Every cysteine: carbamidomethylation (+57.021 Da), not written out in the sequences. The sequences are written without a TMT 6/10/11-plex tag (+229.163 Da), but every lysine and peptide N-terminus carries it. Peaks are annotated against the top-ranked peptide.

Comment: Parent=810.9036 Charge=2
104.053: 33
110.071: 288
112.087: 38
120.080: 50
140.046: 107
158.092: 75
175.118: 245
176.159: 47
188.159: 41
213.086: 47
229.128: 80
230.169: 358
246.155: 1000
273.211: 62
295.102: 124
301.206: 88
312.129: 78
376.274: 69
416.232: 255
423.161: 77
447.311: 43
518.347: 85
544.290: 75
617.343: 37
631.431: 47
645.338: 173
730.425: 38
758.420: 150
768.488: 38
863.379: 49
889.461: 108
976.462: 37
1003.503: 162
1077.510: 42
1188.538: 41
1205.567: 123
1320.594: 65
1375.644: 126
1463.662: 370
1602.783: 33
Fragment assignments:
- 175.118: y1
- 246.155: y2
- 863.379: y7
- 976.462: y8
- 1077.510: y9
- 1205.567: y10
- 1320.594: y11
- 301.206: b1
- 416.232: b2
- 544.290: b3
- 645.338: b4
- 758.420: b5
- 889.461: b6
- 1003.503: b7
- 1375.644: b10
- 158.092: y1-NH3
- 229.128: y2-NH3
- 1188.538: y10-NH3
- 273.211: a1
- 617.343: a4
- 730.425: a5
- 104.053: M immonium
- 112.087: R-NH3 immonium
- 230.169: tag ion
Possible identities:
1. ADQTIMNWADAR (99%)
Chemical formula: C66[13C]4H110N19[15N]O22S | Calculated monoisotopic mass: 1619.7929 Da | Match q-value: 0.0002 | Observed mass: 1619.793 Da

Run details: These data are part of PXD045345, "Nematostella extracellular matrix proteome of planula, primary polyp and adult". The sample was taken from Nematostella vectensis. Digestion of the proteins employed trypsin. The mass spectrometer was Q Exactive.